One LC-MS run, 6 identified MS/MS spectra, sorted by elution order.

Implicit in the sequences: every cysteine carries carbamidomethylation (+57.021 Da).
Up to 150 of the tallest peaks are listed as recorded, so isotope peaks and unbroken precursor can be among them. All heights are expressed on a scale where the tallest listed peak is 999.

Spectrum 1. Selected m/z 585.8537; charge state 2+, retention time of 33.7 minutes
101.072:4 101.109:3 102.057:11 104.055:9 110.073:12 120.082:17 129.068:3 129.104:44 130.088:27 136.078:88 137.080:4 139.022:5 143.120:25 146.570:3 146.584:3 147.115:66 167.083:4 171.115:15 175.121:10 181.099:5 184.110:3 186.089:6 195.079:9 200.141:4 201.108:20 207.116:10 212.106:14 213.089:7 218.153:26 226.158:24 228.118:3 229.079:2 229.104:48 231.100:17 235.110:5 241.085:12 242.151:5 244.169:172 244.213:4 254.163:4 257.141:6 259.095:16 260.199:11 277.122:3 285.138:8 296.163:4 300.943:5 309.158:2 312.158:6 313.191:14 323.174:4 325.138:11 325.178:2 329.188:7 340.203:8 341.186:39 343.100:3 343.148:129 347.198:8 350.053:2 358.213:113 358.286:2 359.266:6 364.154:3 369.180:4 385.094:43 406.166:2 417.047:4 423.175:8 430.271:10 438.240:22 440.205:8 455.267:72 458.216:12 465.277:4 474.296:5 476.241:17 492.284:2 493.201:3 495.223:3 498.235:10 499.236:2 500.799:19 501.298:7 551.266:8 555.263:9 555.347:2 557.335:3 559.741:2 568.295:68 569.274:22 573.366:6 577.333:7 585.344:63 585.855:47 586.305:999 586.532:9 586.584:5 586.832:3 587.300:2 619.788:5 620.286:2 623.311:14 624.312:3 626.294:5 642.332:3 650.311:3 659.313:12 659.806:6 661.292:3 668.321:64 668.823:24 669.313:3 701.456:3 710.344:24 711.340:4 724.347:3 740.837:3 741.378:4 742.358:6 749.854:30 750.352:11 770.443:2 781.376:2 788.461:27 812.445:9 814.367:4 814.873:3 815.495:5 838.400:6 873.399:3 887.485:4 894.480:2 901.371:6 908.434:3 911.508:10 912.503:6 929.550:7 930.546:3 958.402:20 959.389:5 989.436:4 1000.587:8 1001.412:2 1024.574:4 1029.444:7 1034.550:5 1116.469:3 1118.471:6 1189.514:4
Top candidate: GLANNKVDVIK
Est. probability: 0.90
Bonds covered: 10 of 10
Source protein: Glutathione reductase (gorA, A0AAW9JQB9)
Measured neutral mass: 1169.693 Da
Annotation: y1 = 147.115; y2 = 260.199; y3 = 359.266; y4 = 474.296; y5 = 573.366; y6 = 701.456; y7 = 815.495; y8 = 929.550; y8(2+) = 465.277; y9 = 1000.587; y9(2+) = 500.799; y10(2+) = 557.335; b2 = 171.115; b3 = 242.151; b8 = 812.445; b9 = 911.508; b10 = 1024.574; y1-H2O = 129.104; y1-NH3 = 130.088; y5-H2O = 555.347; y9-NH3(2+) = 492.284; b7-H2O(2+) = 340.203; b9-NH3 = 894.480; a2 = 143.120; prec-NH3(2+) = 577.333; prec(2+) = 585.855; immonium K = 101.109; y9(2+) M+1 = 501.298; y8 M+1 = 930.546

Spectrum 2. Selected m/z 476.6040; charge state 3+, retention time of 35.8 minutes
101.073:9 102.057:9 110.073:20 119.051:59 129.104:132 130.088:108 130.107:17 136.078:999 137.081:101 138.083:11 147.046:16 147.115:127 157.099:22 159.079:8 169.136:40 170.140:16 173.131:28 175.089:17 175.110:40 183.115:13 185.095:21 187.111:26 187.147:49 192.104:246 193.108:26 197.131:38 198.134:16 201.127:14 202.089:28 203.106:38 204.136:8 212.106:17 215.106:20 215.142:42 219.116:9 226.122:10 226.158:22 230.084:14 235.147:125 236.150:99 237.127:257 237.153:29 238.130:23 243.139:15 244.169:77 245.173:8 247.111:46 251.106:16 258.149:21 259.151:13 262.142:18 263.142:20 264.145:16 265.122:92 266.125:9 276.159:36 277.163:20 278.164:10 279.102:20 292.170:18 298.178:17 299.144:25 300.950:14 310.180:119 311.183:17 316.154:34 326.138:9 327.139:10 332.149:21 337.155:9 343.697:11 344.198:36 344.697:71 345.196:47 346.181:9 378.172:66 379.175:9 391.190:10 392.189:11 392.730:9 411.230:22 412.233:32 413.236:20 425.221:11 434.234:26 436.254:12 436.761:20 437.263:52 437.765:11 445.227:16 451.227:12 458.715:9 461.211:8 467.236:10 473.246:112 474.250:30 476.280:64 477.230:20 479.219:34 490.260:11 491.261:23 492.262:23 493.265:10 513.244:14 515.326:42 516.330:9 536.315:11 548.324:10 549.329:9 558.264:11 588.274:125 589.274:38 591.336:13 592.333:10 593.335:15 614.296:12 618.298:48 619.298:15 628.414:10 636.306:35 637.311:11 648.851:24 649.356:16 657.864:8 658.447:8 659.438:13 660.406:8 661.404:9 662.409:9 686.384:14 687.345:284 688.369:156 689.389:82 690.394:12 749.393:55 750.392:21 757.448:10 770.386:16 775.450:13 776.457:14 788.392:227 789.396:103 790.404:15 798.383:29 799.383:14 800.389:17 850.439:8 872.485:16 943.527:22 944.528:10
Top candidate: IENKADELGITPK
Est. probability: 0.90
Bonds covered: 9 of 12
Source protein: Methionine--tRNA ligase (metG, A0AAW9JS14)
Measured neutral mass: 1426.790 Da
Annotation: y1 = 147.115; y2 = 244.169; y5 = 515.326; y6 = 628.414; y8 = 872.485; y9 = 943.527; y10(2+) = 536.315; y11(2+) = 593.335; y12(2+) = 657.864; b4(2+) = 243.139; b7 = 800.389; y1-H2O = 129.104; y1-NH3 = 130.088; y2-H2O = 226.158; y12-H2O(2+) = 648.851; b7-NH3(2+) = 392.189; a2 = 215.142; immonium E = 102.057; y1-H2O M+1 = 130.107; y2 M+1 = 245.173; y5 M+1 = 516.330; y12-H2O(2+) M+1 = 649.356; y9 M+1 = 944.528

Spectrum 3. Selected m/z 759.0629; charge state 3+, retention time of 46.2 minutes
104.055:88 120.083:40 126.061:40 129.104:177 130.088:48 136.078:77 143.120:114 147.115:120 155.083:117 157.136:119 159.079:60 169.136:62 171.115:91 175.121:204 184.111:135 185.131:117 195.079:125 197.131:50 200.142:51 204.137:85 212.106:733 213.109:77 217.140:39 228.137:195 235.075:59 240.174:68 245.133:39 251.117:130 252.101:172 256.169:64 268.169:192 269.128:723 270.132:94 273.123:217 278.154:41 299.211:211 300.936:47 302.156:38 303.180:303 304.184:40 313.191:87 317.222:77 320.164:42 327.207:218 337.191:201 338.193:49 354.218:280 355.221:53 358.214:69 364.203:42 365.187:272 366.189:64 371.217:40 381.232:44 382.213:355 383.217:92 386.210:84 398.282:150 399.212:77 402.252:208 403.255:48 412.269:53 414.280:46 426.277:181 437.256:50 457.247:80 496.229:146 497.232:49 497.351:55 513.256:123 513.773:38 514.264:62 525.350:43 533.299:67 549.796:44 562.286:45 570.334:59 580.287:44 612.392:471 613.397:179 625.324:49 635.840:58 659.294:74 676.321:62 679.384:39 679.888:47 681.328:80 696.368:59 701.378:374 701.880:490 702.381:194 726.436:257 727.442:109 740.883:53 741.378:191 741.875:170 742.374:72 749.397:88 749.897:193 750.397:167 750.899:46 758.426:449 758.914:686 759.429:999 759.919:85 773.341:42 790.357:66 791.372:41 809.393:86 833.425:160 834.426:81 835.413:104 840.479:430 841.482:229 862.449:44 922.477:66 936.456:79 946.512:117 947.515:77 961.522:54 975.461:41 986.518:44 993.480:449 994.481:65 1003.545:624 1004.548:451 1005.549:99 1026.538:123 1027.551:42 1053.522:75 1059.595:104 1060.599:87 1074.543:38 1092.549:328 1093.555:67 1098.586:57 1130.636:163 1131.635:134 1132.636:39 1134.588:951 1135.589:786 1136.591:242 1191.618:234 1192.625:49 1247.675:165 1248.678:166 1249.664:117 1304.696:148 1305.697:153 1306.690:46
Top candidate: AILEGAQASNAPVMIQTSM[Oxidation]GAAK
Est. probability: 0.90
Bonds covered: 8 of 22
Source protein: Class II fructose-bisphosphate aldolase (RAK27_14945, A0AAW9KCY8)
Measured neutral mass: 2274.167 Da
Annotation: y1 = 147.115; y6 = 580.287; y7 = 681.328; y8 = 809.393; y9 = 922.477; y10 = 1053.522; y12(2+) = 625.324; b2 = 185.131; b11 = 1026.538; y1-H2O = 129.104; y1-NH3 = 130.088; y2-H2O = 200.142; y11-H2O = 1134.588; a2 = 157.136; immonium M = 104.055; y11-H2O M+1 = 1135.589; y11-H2O M+2 = 1136.591
Probable co-eluting peptide: SANIALIHYTDGIK/2 at m/z 758.42, with b2 = 159.079; b3 = 273.123; y3 = 317.222; b4 = 386.210; b5 = 457.247; y5 = 533.299; b6 = 570.334; y6 = 696.368; y7 = 833.425; y8 = 946.512; y9 = 1059.595; y10 = 1130.636

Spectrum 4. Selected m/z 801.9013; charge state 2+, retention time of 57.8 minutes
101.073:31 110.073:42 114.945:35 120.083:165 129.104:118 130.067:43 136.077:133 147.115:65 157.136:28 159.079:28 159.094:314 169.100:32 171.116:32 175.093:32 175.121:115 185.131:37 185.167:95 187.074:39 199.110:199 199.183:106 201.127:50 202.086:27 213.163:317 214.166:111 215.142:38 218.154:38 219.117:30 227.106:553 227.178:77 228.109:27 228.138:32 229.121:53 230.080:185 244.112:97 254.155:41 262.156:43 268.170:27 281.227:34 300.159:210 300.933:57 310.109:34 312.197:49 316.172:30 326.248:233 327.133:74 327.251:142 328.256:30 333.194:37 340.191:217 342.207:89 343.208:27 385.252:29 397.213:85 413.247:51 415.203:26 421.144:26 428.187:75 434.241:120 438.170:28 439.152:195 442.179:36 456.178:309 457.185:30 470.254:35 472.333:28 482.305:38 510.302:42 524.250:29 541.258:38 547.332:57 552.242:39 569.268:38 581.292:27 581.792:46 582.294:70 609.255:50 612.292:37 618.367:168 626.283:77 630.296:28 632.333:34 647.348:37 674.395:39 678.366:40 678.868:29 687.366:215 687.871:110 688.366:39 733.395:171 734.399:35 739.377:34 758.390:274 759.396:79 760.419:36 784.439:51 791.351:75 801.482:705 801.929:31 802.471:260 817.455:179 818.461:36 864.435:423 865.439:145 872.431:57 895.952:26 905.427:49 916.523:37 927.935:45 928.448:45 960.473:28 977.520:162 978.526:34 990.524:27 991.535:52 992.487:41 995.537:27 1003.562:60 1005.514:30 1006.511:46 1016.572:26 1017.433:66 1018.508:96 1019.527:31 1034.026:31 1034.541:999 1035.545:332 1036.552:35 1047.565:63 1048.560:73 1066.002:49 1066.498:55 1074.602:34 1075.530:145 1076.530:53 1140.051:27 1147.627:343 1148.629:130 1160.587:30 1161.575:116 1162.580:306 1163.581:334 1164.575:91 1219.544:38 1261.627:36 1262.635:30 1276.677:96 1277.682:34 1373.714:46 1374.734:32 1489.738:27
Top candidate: DNPEIGIMDAITASR
Est. probability: 0.99
Bonds covered: 13 of 14
Source protein: DUF975 family protein (RAK27_06540, A0AAW9K4Y8)
Measured neutral mass: 1601.788 Da
Annotation: y1 = 175.121; y2 = 262.156; y3 = 333.194; y4 = 434.241; y5 = 547.332; y6 = 618.367; y7 = 733.395; y8 = 864.435; y9 = 977.520; y10 = 1034.541; y11 = 1147.627; y12 = 1276.677; y13 = 1373.714; y13(2+) = 687.366; b2 = 230.080; b3 = 327.133; b4 = 456.178; b5 = 569.268; b6 = 626.283; b7 = 739.377; y13-H2O(2+) = 678.366; b3-NH3 = 310.109; b4-H2O = 438.170; b4-NH3 = 439.152; b5-NH3 = 552.242; b6-NH3 = 609.255; a2 = 202.086; int(EIG) = 300.159; int(PEI) = 340.191; int(PEIG) = 397.213; int(EIGI) = 413.247; int(PEIGI) = 510.302; b4 M+1 = 457.185; y13-H2O(2+) M+1 = 678.868; y13(2+) M+1 = 687.871; y7 M+1 = 734.399; y8 M+1 = 865.439; y9 M+1 = 978.526; y10 M+1 = 1035.545; y10 M+2 = 1036.552; y11 M+1 = 1148.629; y12 M+1 = 1277.682

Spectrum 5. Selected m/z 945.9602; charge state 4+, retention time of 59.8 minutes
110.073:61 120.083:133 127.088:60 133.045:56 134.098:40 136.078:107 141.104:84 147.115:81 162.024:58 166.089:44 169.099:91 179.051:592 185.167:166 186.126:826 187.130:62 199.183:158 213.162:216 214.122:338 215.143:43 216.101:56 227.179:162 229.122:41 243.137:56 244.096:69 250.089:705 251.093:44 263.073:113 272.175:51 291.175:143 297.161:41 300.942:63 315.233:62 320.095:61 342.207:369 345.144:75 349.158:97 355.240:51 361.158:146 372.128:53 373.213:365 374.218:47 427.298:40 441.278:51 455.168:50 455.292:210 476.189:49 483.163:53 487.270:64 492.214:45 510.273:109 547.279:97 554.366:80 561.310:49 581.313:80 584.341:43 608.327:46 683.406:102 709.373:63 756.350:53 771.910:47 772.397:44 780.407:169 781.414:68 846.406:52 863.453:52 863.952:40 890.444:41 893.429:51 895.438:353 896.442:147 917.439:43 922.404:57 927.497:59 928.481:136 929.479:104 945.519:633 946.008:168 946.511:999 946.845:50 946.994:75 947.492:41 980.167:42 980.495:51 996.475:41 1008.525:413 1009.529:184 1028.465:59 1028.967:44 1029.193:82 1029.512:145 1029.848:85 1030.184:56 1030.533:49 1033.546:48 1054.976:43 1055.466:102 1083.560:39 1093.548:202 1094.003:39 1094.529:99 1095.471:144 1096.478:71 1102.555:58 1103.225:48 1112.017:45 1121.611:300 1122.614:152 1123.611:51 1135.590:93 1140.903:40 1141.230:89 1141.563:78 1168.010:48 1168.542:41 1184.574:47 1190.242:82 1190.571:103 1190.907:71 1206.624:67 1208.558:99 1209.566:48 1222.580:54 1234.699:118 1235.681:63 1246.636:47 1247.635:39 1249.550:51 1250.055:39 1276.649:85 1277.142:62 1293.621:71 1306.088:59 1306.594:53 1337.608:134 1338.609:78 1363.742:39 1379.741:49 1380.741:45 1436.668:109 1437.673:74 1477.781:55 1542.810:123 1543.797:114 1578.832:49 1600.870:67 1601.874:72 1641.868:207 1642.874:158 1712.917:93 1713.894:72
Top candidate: NVM[Oxidation]DGYFDNSGYHLNVNVFTNELLLDAQAHPEK
Est. probability: 0.99
Bonds covered: 19 of 32
Measured neutral mass: 3779.812 Da
Annotation: y1 = 147.115; y3 = 373.213; y4 = 510.273; y5 = 581.313; y6 = 709.373; y7 = 780.407; y8 = 895.438; y9 = 1008.525; y10 = 1121.611; y10(2+) = 561.310; y11 = 1234.699; y12 = 1363.742; y13 = 1477.781; y14 = 1578.832; y15(2+) = 863.453; y26(3+) = 980.167; y27(3+) = 1029.193; y29(3+) = 1102.555; y30(3+) = 1140.903; b2 = 214.122; b3 = 361.158; b4 = 476.189; b18(2+) = 1028.465; b3-CH4SO = 297.161; a2 = 186.126; int(M[Oxidation]DG) = 320.095; int(LLD) = 342.207; int(TNE) = 345.144; int(LLLD) = 455.292; int(M[Oxidation]DGY) = 483.163; int(FTNE) = 492.214; immonium H = 110.073; immonium F = 120.083; immonium Y = 136.078; a2 M+1 = 187.130; y3 M+1 = 374.218; y7 M+1 = 781.414; y15(2+) M+1 = 863.952; y8 M+1 = 896.442; y26(3+) M+1 = 980.495; y9 M+1 = 1009.529; b18(2+) M+1 = 1028.967; y10 M+1 = 1122.614; y10 M+2 = 1123.611; y30(3+) M+1 = 1141.230; y30(3+) M+2 = 1141.563

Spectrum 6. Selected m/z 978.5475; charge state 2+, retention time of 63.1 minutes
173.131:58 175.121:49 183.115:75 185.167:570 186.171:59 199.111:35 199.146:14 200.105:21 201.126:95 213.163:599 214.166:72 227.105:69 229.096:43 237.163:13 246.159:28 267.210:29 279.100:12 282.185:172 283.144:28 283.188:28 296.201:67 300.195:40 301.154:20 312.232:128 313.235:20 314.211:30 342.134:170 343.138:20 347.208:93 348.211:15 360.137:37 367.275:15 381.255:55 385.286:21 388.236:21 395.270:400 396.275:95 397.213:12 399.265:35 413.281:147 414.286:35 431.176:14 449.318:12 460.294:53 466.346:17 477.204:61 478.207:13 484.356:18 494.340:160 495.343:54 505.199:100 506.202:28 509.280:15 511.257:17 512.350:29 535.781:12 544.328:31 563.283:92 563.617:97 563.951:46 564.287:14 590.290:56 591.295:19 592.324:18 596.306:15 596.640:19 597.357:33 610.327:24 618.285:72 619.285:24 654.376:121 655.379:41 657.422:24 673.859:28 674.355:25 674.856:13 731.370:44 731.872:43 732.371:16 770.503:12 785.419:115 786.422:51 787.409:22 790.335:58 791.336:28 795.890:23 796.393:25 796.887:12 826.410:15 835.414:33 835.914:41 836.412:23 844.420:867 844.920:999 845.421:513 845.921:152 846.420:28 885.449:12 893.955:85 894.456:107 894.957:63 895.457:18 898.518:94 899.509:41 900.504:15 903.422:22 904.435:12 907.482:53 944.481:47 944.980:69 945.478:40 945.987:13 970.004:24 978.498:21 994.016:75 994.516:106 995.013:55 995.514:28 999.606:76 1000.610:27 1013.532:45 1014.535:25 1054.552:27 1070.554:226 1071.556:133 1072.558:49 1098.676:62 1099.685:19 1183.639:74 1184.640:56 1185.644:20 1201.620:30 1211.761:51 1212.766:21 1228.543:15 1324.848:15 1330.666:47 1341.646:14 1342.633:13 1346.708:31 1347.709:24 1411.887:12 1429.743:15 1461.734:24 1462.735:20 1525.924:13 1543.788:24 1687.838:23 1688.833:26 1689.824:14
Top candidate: NNMANSLLVTGAILGVNVR
Est. probability: 0.90
Bonds covered: 12 of 18
Measured neutral mass: 1955.080 Da
Annotation: y1 = 175.121; y3 = 388.236; y5 = 544.328; y7 = 770.503; y10 = 999.606; y11 = 1098.676; y12 = 1211.761; y13 = 1324.848; y14 = 1411.887; y15 = 1525.924; b2 = 229.096; b3 = 360.137; b4 = 431.176; y10 M+1 = 1000.610; y11 M+1 = 1099.685; y12 M+1 = 1212.766

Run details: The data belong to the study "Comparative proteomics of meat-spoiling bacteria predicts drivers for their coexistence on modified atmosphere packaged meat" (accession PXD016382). Experimental condition: material: bacterial cells; medium: meat simulation medium; time: exponential growth phase. enzyme=trypsin. Fragmentation by HCD; spectra measured on Q Exactive HF-X.